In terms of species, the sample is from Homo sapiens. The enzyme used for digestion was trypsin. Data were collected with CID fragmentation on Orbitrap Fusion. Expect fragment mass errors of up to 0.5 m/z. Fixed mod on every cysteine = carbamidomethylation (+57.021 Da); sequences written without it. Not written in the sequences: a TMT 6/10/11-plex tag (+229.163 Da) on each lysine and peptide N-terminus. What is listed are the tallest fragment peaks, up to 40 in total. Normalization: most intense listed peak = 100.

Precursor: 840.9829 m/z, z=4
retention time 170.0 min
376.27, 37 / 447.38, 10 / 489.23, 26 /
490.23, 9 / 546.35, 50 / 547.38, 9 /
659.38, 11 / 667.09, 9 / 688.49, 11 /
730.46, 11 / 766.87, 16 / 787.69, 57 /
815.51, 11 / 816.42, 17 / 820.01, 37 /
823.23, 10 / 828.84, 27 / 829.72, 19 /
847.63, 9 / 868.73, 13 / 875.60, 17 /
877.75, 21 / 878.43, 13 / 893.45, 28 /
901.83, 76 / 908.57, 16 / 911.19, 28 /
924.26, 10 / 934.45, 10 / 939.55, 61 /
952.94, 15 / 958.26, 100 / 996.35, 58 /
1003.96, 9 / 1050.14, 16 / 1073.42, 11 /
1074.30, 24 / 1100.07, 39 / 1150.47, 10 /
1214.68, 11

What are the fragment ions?
376.27 y1
489.23 y2
546.35 y3
659.38 y4
730.46 y5
934.45 y7
766.87 y20³⁺
893.45 b6
447.38 b6²⁺
787.69 b12²⁺
816.42 b13²⁺
1050.14 b18²⁺
1100.07 b19²⁺
1150.47 b20²⁺
490.23 y2 13C
547.38 y3 13C

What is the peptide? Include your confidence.
EPPQLVLGLHFLGPNAGEVTQGFALGIK
ID confidence: 99%
Other contenders: n/a